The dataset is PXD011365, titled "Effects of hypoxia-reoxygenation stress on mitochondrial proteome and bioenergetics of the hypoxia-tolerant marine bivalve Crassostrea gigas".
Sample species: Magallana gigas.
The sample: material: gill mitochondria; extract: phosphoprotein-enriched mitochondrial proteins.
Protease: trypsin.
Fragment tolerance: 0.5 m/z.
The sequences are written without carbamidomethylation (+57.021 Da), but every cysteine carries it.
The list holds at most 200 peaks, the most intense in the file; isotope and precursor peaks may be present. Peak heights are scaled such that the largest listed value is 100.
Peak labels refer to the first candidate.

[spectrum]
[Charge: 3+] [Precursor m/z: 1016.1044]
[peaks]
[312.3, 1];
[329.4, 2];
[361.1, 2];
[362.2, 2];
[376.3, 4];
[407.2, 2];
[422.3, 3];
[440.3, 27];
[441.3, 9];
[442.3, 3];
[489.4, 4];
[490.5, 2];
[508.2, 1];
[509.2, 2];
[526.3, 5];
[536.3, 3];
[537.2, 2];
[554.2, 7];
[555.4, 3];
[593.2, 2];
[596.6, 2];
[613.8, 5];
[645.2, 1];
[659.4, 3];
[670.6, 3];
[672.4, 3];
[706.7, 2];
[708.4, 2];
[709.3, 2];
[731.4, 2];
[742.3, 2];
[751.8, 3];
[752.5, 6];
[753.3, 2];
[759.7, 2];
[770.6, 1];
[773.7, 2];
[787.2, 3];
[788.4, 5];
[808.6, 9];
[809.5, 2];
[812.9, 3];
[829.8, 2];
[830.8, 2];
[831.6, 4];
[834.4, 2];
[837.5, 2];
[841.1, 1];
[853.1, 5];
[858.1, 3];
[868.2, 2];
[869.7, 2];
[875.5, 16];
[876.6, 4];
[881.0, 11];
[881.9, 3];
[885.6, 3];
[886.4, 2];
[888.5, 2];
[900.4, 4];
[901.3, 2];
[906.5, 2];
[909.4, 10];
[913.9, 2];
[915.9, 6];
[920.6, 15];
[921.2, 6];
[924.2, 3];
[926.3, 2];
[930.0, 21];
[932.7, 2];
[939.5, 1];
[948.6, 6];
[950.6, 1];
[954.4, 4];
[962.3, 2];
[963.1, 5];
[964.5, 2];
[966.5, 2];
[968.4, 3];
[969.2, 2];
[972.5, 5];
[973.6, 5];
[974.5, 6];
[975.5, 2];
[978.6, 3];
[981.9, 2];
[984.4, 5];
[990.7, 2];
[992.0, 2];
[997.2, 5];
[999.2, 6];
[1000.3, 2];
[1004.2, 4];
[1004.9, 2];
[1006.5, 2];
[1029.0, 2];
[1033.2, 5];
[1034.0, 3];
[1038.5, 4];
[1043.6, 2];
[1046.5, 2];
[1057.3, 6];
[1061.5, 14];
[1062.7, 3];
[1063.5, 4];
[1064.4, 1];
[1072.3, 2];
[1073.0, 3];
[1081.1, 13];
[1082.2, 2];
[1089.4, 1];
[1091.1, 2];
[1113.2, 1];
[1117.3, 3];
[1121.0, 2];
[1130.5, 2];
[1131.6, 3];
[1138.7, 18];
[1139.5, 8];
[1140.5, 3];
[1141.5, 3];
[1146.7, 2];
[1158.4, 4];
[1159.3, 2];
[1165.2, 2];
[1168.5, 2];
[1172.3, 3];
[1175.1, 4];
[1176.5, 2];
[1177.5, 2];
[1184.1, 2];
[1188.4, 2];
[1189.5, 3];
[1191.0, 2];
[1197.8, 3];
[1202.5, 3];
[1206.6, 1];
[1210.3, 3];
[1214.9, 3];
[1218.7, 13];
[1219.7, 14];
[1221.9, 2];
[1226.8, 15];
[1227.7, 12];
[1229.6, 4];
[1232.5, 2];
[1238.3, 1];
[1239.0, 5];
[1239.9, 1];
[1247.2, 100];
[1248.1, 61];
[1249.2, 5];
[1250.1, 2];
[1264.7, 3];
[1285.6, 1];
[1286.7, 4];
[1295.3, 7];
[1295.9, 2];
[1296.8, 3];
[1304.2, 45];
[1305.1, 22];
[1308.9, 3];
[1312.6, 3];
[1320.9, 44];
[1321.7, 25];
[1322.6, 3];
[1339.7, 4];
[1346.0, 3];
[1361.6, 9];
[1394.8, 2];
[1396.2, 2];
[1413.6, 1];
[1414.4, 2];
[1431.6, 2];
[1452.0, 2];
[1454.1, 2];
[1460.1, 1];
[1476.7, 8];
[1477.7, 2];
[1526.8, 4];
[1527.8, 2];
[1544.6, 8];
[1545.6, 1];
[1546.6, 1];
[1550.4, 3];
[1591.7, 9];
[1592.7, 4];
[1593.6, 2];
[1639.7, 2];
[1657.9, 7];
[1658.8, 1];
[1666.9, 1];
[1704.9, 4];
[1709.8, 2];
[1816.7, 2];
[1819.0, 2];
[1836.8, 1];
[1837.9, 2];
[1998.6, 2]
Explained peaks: 440.3 [y4] | 974.5 [y10] | 1226.8 [y12] | 1339.7 [y13] | 808.6 [y15++] | 1081.1 [y20++] | 1138.7 [y21++] | 1218.7 [y22++] | 1247.2 [y23++] | 1320.9 [y24++] | 881.0 [y24+++] | 930.0 [y25+++] | 554.2 [b5] | 1431.6 [b13] | 1544.6 [b14] | 1304.2 [b24++] | 441.3 [y4 13C] | 975.5 [y10 13C] | 1227.7 [y12 13C] | 1545.6 [b14 13C]
Likeliest peptide: GSDFFGCDESDDVLYIHDGSSTSDPPVK
Confidence: 99%
Other possibilities: -
PTMs: only the fixed ones
Molecular formula: C130H188N32O51S
Theoretical neutral mass: 3045.2822 Da
Backbone bonds with an ion: 12 of 27
Precursor neutral mass: 3045.291 Da
Residues the ladder does not order: G1-D3, E9-V13, H17-D18, G19-D24, P25-K28